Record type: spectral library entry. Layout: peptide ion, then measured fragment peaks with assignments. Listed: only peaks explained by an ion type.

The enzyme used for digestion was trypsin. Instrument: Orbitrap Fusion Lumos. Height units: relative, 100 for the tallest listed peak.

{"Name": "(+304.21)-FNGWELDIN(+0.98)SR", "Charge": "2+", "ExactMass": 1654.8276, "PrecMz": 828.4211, "m_z": [262.150, 305.214, 377.176, 452.282, 490.261, 623.349, 809.424, 938.461, 1166.575, 1394.686], "rel": [100.0, 13.0, 14.1, 8.6, 34.4, 9.6, 11.8, 14.2, 21.9, 19.5], "annotation": ["y2", "tag ion", "y3", "b1", "y4", "b3", "b4", "b5", "b7", "b9"]}
Probability correct: 0.99

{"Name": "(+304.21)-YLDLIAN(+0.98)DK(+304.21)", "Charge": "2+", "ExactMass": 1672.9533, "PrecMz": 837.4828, "m_z": [305.214, 440.282, 451.319, 468.276, 566.345, 581.360, 664.348, 681.371, 696.387, 752.408, 809.471, 865.493, 894.558, 922.554, 978.572, 993.590, 1093.603, 1108.619, 1223.653], "rel": [24.3, 14.5, 65.6, 55.7, 72.5, 31.0, 4.5, 59.8, 100.0, 53.5, 64.2, 17.5, 9.8, 59.2, 23.9, 38.2, 10.8, 34.4, 15.1], "annotation": ["tag ion", "a1", "y1", "b1", "y2", "b2", "y3-17", "y3", "b3", "y4", "b4", "y5", "a5", "b5", "y6", "b6", "y7", "b7", "b8"]}
Probability correct: 0.99

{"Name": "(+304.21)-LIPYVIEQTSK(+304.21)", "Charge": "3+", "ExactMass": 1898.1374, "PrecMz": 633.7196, "m_z": [215.139, 243.133, 261.123, 305.215, 360.192, 375.227, 390.304, 418.298, 451.320, 503.388, 531.382, 538.352, 621.386, 628.434, 639.399, 749.444, 750.431, 763.504, 767.458, 791.498, 862.573, 878.492, 890.566, 896.502, 1003.652, 1009.589, 1132.701], "rel": [4.2, 3.7, 6.2, 6.6, 5.2, 6.1, 4.9, 33.7, 42.8, 4.7, 100.0, 54.2, 2.3, 2.4, 40.0, 5.6, 9.1, 10.7, 10.3, 80.4, 8.6, 5.5, 52.2, 9.6, 7.1, 5.8, 3.8], "annotation": ["int(IE-28)", "int(IE)", "int(PY)", "tag ion", "int(PYV)", "y4-18(2+)", "a1", "b1", "y1", "a2", "b2", "y2", "y3-18", "b3", "y3", "y4-18", "y4-17", "a4", "y4", "b4", "a5", "y5-18", "b5", "y5", "b6", "y6", "b7"]}
Probability correct: 0.99

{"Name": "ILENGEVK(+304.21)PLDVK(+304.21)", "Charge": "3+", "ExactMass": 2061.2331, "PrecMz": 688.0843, "m_z": [199.180, 211.143, 215.138, 226.081, 227.175, 243.134, 244.092, 283.103, 301.114, 305.214, 326.170, 356.217, 357.176, 414.195, 430.156, 438.279, 451.319, 510.255, 532.377, 550.388, 639.295, 654.430, 661.421, 665.414, 703.964, 718.441, 758.470, 768.485, 778.499, 796.995, 854.016, 857.539, 875.550, 909.534, 910.029, 918.540], "rel": [32.1, 2.8, 3.1, 3.6, 21.9, 7.0, 3.3, 4.3, 9.5, 27.6, 8.7, 5.8, 3.2, 3.8, 3.8, 7.6, 38.0, 3.4, 12.7, 36.3, 4.3, 39.0, 6.0, 32.5, 16.4, 13.9, 6.3, 4.0, 11.8, 11.7, 10.6, 6.1, 100.0, 3.4, 5.2, 12.1], "annotation": ["a2", "int(PL)", "int(LE-28)", "int(EN-18)", "b2", "int(LE)", "int(EN)", "int(ENG-18)", "int(ENG)", "tag ion", "int(PLD)", "b3", "int(LEN)", "int(LENG)", "int(ENGE)", "y5(2+)", "y1", "b5-17", "y2-18", "y2", "b6-17", "y6(2+)", "int(EVK(+304.21))", "y3", "y7(2+)", "int(GEVK(+304.21))", "int(EVK(+304.21)P)", "y8(2+)", "y4", "y9(2+)", "y10(2+)", "y5-18", "y5", "y11-18(2+)", "y11-17(2+)", "y11(2+)"]}
Probability correct: 0.99

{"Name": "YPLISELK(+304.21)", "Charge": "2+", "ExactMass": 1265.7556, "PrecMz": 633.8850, "m_z": [233.128, 261.123, 305.214, 324.226, 374.206, 451.319, 459.295, 487.288, 564.402, 693.445, 780.478, 893.565, 1006.643], "rel": [28.5, 46.4, 26.7, 17.3, 28.0, 84.4, 19.8, 10.5, 48.0, 29.2, 100.0, 34.5, 17.3], "annotation": ["a2", "b2", "tag ion", "int(PLI)", "b3", "y1", "a4", "b4", "y2", "y3", "y4", "y5", "y6"]}
Probability correct: 0.99